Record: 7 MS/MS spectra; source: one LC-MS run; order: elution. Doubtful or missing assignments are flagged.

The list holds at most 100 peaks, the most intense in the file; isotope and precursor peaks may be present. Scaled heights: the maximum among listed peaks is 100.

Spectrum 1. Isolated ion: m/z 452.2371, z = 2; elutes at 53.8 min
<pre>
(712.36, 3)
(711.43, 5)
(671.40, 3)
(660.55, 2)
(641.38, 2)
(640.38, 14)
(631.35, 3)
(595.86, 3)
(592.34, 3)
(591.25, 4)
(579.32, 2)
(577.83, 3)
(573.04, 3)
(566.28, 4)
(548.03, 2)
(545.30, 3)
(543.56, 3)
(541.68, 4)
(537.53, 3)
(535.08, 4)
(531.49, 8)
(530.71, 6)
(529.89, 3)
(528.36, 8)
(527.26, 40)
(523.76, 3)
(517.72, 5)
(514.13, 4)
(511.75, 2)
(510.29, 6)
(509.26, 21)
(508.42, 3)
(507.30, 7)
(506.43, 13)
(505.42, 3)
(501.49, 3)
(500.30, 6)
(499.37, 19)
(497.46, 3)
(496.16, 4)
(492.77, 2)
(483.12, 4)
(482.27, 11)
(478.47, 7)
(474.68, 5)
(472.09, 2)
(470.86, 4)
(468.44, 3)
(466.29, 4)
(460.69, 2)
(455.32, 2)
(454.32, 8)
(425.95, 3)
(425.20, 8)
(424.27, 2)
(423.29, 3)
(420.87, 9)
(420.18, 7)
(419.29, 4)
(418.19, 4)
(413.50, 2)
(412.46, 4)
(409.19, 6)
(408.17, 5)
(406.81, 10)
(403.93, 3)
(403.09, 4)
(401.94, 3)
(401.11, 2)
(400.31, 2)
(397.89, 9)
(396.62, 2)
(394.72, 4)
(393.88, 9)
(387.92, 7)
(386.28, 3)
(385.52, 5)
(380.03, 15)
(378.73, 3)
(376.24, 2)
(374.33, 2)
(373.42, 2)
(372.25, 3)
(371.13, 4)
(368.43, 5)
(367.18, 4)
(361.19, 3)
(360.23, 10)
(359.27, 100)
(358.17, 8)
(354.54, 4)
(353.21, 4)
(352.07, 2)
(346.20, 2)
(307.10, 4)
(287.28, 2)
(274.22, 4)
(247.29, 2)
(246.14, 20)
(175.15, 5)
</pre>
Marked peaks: none
Match: unknown

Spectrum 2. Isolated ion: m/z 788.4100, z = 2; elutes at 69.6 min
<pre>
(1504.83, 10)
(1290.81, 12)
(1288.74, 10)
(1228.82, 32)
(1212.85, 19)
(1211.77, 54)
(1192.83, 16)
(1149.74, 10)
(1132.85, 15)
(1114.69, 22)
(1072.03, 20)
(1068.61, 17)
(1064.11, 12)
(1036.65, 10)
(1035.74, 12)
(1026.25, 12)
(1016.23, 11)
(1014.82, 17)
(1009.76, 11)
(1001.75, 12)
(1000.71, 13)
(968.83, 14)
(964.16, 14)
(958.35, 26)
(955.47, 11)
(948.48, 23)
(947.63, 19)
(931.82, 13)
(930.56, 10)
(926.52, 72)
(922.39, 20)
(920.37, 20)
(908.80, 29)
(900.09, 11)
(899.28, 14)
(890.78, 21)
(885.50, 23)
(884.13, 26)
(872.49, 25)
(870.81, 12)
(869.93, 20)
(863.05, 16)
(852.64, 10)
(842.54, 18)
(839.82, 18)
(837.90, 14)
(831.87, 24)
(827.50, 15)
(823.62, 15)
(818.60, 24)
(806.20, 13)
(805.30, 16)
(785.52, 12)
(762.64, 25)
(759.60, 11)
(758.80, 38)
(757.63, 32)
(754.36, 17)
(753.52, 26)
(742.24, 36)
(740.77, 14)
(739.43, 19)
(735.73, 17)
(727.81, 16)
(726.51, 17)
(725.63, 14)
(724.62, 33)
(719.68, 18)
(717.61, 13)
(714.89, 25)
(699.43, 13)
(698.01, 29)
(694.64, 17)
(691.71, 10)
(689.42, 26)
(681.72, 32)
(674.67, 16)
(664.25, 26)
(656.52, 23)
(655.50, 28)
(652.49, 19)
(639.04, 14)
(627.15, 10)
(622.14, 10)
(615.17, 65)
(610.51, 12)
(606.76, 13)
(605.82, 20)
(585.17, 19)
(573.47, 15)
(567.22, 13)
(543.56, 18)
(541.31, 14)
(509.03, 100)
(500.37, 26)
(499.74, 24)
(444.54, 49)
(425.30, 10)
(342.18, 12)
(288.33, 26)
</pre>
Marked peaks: 288.33 [y2 +LR] | 509.03 [y8++] | 1228.82 [y10 +PD] | 615.17 [y10++] | 689.42 [b6] | 1288.74 [b11] | 1211.77 [y10-NH3] | 885.50 [b8-H2O] | 444.54 [y3 or y7++] | 655.50 [y5-H2O or y11-H2O++] | 1114.69 [b10-H2O or y9-NH3] | 1212.85 [y10-NH3 iso1]
Match: TFVPDETLNDRLR - 0.55

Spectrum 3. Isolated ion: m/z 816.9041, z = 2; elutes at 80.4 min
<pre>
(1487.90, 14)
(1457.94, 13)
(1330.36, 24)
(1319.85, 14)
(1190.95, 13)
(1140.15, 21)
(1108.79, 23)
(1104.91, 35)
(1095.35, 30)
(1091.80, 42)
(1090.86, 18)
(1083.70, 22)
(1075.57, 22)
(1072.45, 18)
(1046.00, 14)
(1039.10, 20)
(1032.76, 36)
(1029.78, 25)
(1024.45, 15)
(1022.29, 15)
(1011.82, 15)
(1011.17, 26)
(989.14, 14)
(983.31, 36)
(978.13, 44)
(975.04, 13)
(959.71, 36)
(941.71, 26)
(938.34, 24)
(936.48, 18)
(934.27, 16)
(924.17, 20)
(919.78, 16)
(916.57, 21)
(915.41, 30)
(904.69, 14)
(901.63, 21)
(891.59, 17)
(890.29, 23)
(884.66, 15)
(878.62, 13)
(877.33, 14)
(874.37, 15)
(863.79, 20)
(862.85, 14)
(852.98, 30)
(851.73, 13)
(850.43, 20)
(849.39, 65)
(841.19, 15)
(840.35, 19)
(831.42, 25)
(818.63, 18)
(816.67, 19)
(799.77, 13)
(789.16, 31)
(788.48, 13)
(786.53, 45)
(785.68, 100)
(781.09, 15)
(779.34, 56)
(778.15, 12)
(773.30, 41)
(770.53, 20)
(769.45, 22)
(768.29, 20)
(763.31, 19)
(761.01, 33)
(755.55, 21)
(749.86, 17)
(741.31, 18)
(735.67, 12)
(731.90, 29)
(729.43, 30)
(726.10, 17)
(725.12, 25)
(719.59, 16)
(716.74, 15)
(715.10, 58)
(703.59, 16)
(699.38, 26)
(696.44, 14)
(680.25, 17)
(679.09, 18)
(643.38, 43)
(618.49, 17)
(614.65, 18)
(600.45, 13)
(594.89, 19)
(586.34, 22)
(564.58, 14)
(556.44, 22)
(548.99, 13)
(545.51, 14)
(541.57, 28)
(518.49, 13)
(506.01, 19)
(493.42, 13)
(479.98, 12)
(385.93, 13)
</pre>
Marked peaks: none
Match: no peptide assigned

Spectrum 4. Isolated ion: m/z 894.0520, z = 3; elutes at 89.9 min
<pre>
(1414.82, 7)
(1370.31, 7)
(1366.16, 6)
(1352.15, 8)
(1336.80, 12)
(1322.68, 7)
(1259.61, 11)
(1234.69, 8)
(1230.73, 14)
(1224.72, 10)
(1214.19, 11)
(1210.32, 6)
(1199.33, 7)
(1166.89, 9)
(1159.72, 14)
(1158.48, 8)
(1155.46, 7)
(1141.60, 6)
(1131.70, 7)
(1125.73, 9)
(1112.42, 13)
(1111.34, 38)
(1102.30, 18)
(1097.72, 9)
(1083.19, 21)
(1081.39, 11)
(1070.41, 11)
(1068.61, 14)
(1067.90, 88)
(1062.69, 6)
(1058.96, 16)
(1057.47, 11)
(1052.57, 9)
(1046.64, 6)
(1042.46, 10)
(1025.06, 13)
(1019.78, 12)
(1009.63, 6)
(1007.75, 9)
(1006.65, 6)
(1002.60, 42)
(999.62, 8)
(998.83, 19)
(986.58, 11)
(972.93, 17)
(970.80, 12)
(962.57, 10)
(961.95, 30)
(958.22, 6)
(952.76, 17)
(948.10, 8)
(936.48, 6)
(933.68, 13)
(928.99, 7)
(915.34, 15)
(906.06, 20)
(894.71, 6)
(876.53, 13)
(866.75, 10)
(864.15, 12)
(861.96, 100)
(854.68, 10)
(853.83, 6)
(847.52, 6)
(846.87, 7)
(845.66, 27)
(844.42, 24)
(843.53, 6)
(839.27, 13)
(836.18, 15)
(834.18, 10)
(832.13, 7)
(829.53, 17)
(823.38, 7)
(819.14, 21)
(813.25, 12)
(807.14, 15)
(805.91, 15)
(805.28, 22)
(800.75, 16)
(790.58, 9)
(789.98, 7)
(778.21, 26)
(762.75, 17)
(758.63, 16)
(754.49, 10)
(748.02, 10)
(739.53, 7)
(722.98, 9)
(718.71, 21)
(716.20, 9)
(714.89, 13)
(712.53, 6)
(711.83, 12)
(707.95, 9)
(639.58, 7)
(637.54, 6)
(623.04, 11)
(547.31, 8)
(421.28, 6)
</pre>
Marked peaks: none
Match: unknown

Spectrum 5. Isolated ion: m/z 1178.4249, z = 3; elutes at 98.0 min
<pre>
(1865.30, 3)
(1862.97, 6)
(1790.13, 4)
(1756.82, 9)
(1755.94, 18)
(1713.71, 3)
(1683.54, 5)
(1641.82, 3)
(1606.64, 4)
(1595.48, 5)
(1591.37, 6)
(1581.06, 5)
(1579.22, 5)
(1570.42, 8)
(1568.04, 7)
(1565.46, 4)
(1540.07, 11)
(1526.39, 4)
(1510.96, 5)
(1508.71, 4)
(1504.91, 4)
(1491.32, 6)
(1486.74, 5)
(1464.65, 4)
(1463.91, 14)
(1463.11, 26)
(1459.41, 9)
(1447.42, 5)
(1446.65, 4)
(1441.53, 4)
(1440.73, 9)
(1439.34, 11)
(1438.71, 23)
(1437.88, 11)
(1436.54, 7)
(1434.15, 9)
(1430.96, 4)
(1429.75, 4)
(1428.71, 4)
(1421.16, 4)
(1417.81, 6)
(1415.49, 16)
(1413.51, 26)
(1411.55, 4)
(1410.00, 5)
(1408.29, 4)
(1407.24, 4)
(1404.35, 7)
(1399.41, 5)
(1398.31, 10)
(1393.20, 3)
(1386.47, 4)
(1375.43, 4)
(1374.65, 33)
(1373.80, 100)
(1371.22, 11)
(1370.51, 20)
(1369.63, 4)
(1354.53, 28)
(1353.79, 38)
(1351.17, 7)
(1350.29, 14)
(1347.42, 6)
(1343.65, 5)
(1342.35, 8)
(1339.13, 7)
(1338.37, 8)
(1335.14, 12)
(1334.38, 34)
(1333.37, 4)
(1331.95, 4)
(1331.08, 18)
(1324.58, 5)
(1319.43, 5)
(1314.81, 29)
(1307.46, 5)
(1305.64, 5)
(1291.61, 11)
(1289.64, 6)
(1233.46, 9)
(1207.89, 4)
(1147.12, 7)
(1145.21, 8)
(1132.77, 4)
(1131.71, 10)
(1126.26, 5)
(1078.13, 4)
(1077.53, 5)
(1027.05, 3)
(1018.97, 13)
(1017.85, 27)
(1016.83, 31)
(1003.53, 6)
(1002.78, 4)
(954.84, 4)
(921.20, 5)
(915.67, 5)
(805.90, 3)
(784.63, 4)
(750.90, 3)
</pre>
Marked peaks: none
Match: unassigned

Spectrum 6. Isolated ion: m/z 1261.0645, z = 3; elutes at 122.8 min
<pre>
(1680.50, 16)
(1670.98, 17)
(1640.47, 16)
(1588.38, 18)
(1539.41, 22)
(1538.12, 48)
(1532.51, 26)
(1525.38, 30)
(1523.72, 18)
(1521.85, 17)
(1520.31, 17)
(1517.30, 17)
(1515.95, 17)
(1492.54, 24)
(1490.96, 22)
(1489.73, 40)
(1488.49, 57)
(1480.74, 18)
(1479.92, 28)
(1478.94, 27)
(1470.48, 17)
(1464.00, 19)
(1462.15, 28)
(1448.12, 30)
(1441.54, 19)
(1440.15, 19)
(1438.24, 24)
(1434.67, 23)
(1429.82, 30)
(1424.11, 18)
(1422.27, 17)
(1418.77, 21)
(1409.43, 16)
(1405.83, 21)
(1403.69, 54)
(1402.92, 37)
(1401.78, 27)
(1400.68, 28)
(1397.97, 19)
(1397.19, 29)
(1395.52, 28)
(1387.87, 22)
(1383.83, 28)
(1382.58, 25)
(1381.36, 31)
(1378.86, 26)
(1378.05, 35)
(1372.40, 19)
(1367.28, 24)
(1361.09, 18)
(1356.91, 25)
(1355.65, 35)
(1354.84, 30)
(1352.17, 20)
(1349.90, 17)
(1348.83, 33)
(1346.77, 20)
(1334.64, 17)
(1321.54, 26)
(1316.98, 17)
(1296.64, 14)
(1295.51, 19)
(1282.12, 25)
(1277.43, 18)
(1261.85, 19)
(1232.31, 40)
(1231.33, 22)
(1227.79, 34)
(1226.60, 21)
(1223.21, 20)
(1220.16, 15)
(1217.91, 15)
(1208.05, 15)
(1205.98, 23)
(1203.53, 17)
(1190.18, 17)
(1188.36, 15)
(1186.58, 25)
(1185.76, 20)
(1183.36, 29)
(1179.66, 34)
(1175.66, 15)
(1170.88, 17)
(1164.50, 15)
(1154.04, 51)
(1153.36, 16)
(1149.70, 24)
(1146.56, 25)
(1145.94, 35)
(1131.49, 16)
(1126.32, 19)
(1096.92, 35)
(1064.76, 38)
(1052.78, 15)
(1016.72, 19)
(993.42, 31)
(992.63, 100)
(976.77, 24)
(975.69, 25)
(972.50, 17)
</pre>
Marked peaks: none
Match: no peptide assigned

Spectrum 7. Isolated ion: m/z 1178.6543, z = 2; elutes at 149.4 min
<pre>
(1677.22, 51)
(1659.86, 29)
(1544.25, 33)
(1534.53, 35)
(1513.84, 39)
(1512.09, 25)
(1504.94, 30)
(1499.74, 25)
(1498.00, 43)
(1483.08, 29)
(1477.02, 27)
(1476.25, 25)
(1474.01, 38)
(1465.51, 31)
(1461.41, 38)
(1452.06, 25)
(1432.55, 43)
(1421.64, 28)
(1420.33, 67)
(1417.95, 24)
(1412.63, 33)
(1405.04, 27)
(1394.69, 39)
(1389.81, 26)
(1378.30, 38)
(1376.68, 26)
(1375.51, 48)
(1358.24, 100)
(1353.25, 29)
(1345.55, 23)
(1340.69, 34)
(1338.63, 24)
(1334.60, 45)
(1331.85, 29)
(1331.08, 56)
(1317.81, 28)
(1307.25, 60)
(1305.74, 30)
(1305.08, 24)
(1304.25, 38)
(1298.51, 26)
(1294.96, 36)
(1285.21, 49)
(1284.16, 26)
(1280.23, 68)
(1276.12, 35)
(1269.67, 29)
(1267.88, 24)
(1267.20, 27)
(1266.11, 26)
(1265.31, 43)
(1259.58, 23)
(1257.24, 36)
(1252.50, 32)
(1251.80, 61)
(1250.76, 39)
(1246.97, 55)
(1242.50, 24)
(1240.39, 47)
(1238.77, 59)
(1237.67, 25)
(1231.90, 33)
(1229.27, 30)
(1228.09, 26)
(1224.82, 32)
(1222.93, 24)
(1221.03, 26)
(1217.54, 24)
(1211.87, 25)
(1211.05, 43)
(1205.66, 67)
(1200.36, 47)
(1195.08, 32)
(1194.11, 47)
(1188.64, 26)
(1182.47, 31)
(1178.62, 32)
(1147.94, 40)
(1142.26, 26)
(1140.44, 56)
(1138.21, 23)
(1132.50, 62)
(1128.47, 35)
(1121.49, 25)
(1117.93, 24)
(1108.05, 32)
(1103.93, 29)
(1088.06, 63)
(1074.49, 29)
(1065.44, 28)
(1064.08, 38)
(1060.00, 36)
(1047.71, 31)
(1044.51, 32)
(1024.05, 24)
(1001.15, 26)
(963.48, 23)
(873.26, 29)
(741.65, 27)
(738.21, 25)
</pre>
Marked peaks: none
Match: unidentified

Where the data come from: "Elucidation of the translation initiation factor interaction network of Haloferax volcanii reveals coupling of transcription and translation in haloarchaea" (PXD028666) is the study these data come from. Sample source (organism): Haloferax volcanii. The study maps the protein-protein interaction network of archaeal translation initiation factors and RNA polymerase subunits in Haloferax volcanii. N-terminally His6-tagged baits were overproduced in deletion or wild-type strains, affinity isolated under high salt, and co-isolated proteins identified by LC-MS/MS, with DHFR-overproducing and empty-vector strains as negative controls, in three biological replicates. Recorded for this sample: material: cytoplasmic extract, nickel affinity eluate; extract: His6-tag co-affinity isolation, tryptic digest. The digestion used trypsin. Spectra from LTQ Orbitrap Velos, fragmentation method CID. Expect fragment mass errors of up to 0.5 m/z.